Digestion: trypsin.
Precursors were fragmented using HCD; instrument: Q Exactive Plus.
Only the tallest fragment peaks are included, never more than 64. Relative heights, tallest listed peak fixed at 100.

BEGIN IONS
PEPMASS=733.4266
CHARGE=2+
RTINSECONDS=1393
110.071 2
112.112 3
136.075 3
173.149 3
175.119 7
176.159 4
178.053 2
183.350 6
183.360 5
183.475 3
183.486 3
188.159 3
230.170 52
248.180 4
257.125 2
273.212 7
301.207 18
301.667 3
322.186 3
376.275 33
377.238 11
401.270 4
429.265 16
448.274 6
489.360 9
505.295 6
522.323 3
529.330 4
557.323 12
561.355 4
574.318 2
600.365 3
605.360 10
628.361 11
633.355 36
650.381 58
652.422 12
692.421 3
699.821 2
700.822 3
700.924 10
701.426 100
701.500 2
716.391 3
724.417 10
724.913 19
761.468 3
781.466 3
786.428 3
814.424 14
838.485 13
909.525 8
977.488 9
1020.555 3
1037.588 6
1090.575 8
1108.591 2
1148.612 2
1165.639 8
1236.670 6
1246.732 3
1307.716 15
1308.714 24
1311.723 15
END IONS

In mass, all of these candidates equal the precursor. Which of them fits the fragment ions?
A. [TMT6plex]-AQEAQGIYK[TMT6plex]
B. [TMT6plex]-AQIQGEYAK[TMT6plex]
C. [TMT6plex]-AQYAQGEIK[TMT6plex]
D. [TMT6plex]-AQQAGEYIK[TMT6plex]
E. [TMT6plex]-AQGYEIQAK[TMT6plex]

Option D, [TMT6plex]-AQQAGEYIK[TMT6plex].

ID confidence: 99%
Peak assignments: [(136.075, "imm Y"), (230.170, "intact tag"), (257.125, "int QAG"), (273.212, "a1"), (301.207, "b1"), (376.275, "y1"), (401.270, "a2"), (429.265, "b2"), (489.360, "y2"), (529.330, "a3"), (557.323, "b3"), (574.318, "y8-H2O++"), (600.365, "a4"), (628.361, "b4"), (652.422, "y3"), (724.417, "precursor-H2O++"), (724.913, "precursor-NH3++"), (781.466, "y4"), (786.428, "a6"), (814.424, "b6"), (838.485, "y5"), (909.525, "y6"), (977.488, "b7"), (1020.555, "y7-NH3"), (1037.588, "y7"), (1090.575, "b8"), (1148.612, "y8-NH3"), (1165.639, "y8")]